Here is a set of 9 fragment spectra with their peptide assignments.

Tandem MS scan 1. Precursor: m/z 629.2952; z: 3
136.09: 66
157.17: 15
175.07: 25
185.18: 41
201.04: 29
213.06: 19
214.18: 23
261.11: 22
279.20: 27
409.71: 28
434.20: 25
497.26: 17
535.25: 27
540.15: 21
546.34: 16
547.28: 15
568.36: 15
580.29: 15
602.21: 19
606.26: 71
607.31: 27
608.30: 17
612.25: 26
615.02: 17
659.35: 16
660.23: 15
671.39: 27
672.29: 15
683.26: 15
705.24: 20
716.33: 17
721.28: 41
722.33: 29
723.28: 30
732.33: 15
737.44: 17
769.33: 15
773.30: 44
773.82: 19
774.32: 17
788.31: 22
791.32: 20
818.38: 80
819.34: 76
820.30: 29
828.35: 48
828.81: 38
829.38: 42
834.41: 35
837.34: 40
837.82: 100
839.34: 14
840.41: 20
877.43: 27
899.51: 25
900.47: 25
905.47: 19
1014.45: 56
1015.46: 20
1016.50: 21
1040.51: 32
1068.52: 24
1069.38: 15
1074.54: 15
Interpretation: LVQNLDEAYPDATGAMR and a sodium ion in place of a proton (+21.982 Da), position not fixed by the fragments 90%
Measured neutral mass: 1884.864 Da
Explained peaks: 136.09 -> Imm-Y | 175.07 -> y1 | 185.18 -> a2 | 213.06 -> b2 | 409.71 -> y8^2+ | 434.20 -> y4 | 535.25 -> y5 | 568.36 -> b5 | 606.26 -> y6 | 607.31 -> y6 isotope | 716.33 -> y13^2+ | 721.28 -> y7 | 773.30 -> y14^2+ | 791.32 -> b15^2+ | 818.38 -> y8 | 834.41 -> b7 | 837.82 -> y15^2+ | 905.47 -> b8 | 1068.52 -> b9 | 1069.38 -> b9 isotope

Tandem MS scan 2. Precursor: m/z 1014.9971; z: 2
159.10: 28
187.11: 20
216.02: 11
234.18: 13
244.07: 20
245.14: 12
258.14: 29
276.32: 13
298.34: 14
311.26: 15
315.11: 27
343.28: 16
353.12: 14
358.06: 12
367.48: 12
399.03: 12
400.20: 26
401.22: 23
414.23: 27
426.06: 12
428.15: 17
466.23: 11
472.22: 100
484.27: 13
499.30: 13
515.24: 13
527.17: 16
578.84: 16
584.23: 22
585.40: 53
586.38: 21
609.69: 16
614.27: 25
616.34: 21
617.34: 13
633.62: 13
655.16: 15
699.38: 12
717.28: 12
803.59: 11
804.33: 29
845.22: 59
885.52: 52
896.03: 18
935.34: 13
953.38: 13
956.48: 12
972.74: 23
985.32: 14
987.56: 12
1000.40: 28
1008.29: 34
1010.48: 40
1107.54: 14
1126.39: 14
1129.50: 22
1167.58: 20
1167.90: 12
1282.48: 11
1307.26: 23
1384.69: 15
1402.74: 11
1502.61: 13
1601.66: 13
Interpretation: IAGWVTGSQEN(+0.98)GQDLPVEK 90%
Chemical formula: C88H137N23O32 | Monoisotopic mass: 2027.9800 Da | Precursor mass error: -0.2 ppm | Measured neutral mass: 2027.980 Da | Order taken from the database: I1-W4, T6-Q9, G12-D14, P16-V17, E18-K19
Explained peaks: 159.10 -> Imm-W | 258.14 -> y2-18 | 276.32 -> y2 | 400.20 -> a4 | 428.15 -> b4 | 472.22 -> y4 | 499.30 -> a5 | 527.17 -> b5 | 585.40 -> y5 | 586.38 -> y5 isotope | 885.52 -> y8 | 1000.40 -> y9 | 1126.39 -> b11-18 | 1129.50 -> y10 | 1502.61 -> y14 | 1601.66 -> y15

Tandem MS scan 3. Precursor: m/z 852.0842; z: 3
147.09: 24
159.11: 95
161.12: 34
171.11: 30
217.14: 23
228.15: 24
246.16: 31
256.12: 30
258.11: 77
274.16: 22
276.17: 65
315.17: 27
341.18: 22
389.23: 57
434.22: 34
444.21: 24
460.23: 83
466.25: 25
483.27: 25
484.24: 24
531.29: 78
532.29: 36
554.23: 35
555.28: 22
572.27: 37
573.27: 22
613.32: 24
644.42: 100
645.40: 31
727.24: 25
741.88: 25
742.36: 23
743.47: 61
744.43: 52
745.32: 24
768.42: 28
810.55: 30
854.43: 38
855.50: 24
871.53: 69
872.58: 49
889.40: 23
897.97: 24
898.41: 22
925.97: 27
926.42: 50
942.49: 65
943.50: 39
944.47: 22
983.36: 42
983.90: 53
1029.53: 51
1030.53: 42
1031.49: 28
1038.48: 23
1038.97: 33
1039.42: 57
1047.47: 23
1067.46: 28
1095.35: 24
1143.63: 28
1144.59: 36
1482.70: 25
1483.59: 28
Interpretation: TSSWQNGPTISETNSAQVLAALEK, carrying a sodium ion in place of a proton (+21.982 Da) at an undetermined site 90%
Measured neutral mass: 2553.231 Da
Explained peaks: 147.09 -> y1 | 159.11 -> Imm-W | 161.12 -> a2 | 171.11 -> b2-18 | 258.11 -> b3-18 or y2-18 | 276.17 -> y2 | 389.23 -> y3 | 444.21 -> b4-18 | 460.23 -> y4 | 531.29 -> y5 | 532.29 -> y5 isotope | 572.27 -> b5-18 or y11^2+ | 644.42 -> y6 | 645.40 -> y6 isotope | 741.88 -> y14^2+ | 743.47 -> y7 | 871.53 -> y8 | 872.58 -> y8 isotope | 926.42 -> y18^2+ | 942.49 -> y9 | 943.50 -> y9 isotope | 983.36 -> y19^2+ | 1029.53 -> y10 | 1030.53 -> y10 isotope | 1038.97 -> b20-18^2+ | 1143.63 -> y11 | 1482.70 -> y14 | 1483.59 -> y14 isotope

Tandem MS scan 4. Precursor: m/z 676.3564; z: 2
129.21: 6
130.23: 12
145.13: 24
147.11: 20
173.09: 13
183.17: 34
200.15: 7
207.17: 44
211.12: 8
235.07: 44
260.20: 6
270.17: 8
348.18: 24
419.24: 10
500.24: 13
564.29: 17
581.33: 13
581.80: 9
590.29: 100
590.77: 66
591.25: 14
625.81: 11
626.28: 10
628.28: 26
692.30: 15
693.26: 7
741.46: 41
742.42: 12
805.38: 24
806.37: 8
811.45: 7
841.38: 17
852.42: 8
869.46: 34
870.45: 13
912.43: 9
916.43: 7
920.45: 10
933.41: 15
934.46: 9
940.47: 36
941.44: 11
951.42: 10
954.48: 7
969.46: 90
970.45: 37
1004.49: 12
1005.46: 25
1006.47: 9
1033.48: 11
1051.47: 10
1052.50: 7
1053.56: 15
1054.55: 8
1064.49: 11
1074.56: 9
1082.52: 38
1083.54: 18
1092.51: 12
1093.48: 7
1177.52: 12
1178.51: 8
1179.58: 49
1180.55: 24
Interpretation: TAPIGTEELASLK with a sodium ion in place of a proton (+21.982 Da) (unlocalised) 90%
Measured neutral mass: 1350.698 Da
Explained peaks: 129.21 -> y1-18 | 145.13 -> a2 | 147.11 -> y1 | 173.09 -> b2 | 260.20 -> y2 | 270.17 -> b3 | 590.29 -> y11^2+ | 625.81 -> y12^2+ | 692.30 -> b7 | 693.26 -> b7 isotope | 811.45 -> y7 | 912.43 -> y8 | 916.43 -> b9-18 | 934.46 -> b9 | 951.42 -> y9-18 | 969.46 -> y9 | 970.45 -> y9 isotope | 1005.46 -> b10 | 1006.47 -> b10 isotope | 1064.49 -> y10-18 or a11 | 1074.56 -> b11-18 | 1082.52 -> y10 | 1083.54 -> y10 isotope | 1092.51 -> b11 | 1093.48 -> b11 isotope | 1179.58 -> y11 | 1180.55 -> y11 isotope

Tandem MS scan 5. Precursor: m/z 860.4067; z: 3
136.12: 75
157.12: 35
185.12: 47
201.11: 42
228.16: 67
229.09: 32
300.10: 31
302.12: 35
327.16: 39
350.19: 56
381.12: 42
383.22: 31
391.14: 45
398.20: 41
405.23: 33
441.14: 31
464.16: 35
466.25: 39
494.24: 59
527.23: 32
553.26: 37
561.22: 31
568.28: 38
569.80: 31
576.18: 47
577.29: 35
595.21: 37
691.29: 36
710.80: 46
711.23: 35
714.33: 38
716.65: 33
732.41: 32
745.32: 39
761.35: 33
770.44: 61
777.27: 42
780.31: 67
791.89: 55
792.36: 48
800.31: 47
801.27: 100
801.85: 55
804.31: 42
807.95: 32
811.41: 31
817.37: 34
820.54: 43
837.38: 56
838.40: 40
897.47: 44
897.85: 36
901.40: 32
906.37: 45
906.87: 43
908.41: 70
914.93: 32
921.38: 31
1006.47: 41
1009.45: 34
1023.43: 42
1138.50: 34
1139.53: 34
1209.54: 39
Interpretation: AN(+0.98)HGITGQGATEANNYIDYAINALS 85%
Chemical formula: C110H167N31O41 | Monoisotopic mass: 2578.1936 Da | Precursor mass error: +1.8 ppm | Measured neutral mass: 2578.198 Da | Order taken from the database: A1-G4, G7-Q8, N14-D18, Y19-S25
Explained peaks: 136.12 -> Imm-Y | 381.12 -> b4 | 494.24 -> b5 | 569.80 -> b12^2+ | 595.21 -> b6 | 780.31 -> b8 | 837.38 -> b9 | 908.41 -> b10 | 914.93 -> b18^2+ | 1009.45 -> b11 | 1138.50 -> b12 | 1209.54 -> b13

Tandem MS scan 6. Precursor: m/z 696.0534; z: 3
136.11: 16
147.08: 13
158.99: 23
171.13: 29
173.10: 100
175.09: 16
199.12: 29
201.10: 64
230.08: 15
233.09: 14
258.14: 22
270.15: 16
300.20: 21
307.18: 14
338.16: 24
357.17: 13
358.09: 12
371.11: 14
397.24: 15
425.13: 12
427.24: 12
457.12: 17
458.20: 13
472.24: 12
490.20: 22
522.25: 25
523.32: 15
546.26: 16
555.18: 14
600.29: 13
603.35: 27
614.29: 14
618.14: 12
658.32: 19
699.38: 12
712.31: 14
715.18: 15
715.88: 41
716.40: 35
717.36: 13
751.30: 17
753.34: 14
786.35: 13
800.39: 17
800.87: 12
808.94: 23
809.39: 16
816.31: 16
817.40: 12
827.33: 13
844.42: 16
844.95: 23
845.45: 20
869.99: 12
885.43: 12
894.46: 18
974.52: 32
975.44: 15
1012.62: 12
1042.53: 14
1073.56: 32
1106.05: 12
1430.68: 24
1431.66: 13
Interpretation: TVVVAWN(+0.98)GGKVEEILTLEK 98%
Chemical formula: C95H156N22O30 | Monoisotopic mass: 2085.1358 Da | Precursor mass error: +1.2 ppm | Measured neutral mass: 2085.138 Da | Order taken from the database: T1-V2, T16-E18
Explained peaks: 147.08 -> y1 | 158.99 -> Imm-W | 173.10 -> a2 | 201.10 -> b2 | 258.14 -> y2-18 | 300.20 -> b3 | 472.24 -> y4-18 | 490.20 -> y4 | 603.35 -> y5 | 658.32 -> y12^2+ | 699.38 -> y6-17 | 715.88 -> y13^2+ | 716.40 -> y6 | 717.36 -> y6 isotope | 753.34 -> b7-18 | 808.94 -> y14^2+ | 844.42 -> y15^2+ | 845.45 -> y7 | 885.43 -> b9 | 894.46 -> y16^2+ | 974.52 -> y8 | 975.44 -> y8 isotope | 1073.56 -> y9 | 1430.68 -> y13 | 1431.66 -> y13 isotope

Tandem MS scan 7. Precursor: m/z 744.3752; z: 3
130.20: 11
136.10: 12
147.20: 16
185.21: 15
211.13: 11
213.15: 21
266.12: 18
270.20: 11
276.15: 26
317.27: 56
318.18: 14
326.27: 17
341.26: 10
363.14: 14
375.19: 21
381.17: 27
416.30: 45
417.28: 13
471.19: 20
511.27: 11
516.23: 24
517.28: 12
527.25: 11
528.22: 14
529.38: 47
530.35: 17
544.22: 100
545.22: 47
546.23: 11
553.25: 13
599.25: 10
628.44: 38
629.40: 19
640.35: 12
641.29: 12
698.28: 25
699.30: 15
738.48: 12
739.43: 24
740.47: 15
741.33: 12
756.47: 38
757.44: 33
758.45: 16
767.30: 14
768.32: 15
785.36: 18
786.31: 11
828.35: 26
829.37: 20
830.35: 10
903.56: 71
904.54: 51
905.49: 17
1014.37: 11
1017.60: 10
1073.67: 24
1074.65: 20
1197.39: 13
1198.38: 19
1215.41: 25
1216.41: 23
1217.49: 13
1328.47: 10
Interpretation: HQDYPGSNN(+0.98)GSGLFQVLVGLK 90%; else HQDYPGSN(+0.98)NGSGLFQVLVGLK 5%
Same sequence; the site is what is uncertain.
Chemical formula: C99H151N27O32 | Monoisotopic mass: 2230.1018 Da | Precursor mass error: +0.9 ppm | Measured neutral mass: 2230.104 Da | Order taken from the database: H1-Q2, N8-N9, G10-S11, G19-L20
Explained peaks (best match): 136.10 -> Imm-Y | 147.20 -> y1 | 266.12 -> b2 | 317.27 -> y3 | 363.14 -> b3-18 | 381.17 -> b3 | 416.30 -> y4 | 417.28 -> y4 isotope | 516.23 -> a4 | 527.25 -> b10-18^2+ or b4-17 | 529.38 -> y5 | 530.35 -> y5 isotope | 544.22 -> b4 | 545.22 -> b4 isotope | 599.25 -> b12-18^2+ | 628.44 -> y6 | 629.40 -> y6 isotope | 641.29 -> b5 | 698.28 -> b6 | 739.43 -> y7-17 | 740.47 -> y7-17 isotope | 756.47 -> y7 | 767.30 -> b7-18 or y15^2+ | 768.32 -> b7-17 | 785.36 -> b7 | 786.31 -> b7 isotope | 903.56 -> y8 | 904.54 -> y8 isotope | 1014.37 -> b9 | 1073.67 -> y10 | 1074.65 -> y10 isotope | 1215.41 -> b12 | 1216.41 -> b12 isotope | 1328.47 -> b13

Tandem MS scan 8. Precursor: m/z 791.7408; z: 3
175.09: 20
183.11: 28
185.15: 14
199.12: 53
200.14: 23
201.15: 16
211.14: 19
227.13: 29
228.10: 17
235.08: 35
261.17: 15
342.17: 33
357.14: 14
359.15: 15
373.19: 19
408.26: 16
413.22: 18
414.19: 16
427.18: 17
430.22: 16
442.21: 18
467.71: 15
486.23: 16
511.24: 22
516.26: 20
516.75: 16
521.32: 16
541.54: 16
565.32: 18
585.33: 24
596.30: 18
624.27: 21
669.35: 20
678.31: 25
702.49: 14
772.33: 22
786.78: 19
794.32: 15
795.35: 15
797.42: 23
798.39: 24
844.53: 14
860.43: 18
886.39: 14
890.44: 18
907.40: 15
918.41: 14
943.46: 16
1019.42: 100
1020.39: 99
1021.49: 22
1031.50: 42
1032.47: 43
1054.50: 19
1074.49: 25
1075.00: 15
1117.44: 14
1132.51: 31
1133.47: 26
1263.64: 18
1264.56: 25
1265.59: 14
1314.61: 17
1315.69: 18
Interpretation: LLDSGVAPEDIPLPHEFLFNK and a sodium ion in place of a proton (+21.982 Da), position not fixed by the fragments 90%
Measured neutral mass: 2372.201 Da
Explained peaks: 199.12 -> a2 | 227.13 -> b2 | 261.17 -> y2 or y4^2+ | 342.17 -> b3 | 408.26 -> y3 | 467.71 -> y7^2+ | 486.23 -> b5 | 516.26 -> y8^2+ | 521.32 -> y4 | 585.33 -> b6 | 678.31 -> y11^2+ or y18^3+ | 797.42 -> y6 | 844.53 -> b16-18^2+ | 1019.42 -> b10 | 1031.50 -> y8 | 1074.49 -> y19^2+ | 1132.51 -> b11 | 1133.47 -> b11 isotope

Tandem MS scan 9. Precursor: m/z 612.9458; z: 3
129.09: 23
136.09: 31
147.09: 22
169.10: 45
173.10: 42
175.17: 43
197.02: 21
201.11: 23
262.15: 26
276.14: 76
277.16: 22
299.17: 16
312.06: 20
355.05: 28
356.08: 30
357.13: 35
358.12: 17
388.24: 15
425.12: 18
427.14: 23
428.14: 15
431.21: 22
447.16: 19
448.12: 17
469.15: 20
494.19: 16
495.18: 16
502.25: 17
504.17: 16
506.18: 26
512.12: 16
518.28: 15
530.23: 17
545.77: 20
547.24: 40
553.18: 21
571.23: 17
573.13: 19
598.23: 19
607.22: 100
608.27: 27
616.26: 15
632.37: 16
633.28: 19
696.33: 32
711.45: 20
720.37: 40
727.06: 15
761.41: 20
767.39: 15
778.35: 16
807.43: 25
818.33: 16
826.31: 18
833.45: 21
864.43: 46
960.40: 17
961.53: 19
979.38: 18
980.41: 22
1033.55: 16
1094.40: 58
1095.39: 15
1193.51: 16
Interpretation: ADFNVPVDN(+0.98)GSITDDTR 98%
Chemical formula: C76H117N21O32 | Monoisotopic mass: 1835.8174 Da | Precursor mass error: -1.0 ppm | Measured neutral mass: 1835.816 Da | Order taken from the database: A1-V5
Explained peaks: 169.10 -> b2-18 | 175.17 -> y1 | 276.14 -> y2 | 506.18 -> y4 | 530.23 -> b5-17 | 547.24 -> b5 | 607.22 -> y5 | 608.27 -> y5 isotope | 616.26 -> a6 or b12^2+ | 720.37 -> y6 | 807.43 -> y7 | 864.43 -> y8 | 979.38 -> y9 | 1094.40 -> y10 | 1095.39 -> y10 isotope | 1193.51 -> y11

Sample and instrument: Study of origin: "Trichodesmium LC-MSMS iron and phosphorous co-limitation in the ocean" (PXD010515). The sample was sourced from Trichodesmium erythraeum IMS101. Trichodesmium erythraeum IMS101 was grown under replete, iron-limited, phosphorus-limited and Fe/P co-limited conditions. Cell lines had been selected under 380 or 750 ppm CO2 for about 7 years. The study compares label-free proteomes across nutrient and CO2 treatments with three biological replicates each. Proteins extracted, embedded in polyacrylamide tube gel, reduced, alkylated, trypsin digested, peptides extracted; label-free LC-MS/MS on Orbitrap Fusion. Conditions of this sample: strain: IMS101. Proteins were proteolysed with trypsin. Instrument of acquisition: Orbitrap Fusion. Fragments were measured at unit resolution, so match them within 0.5 m/z.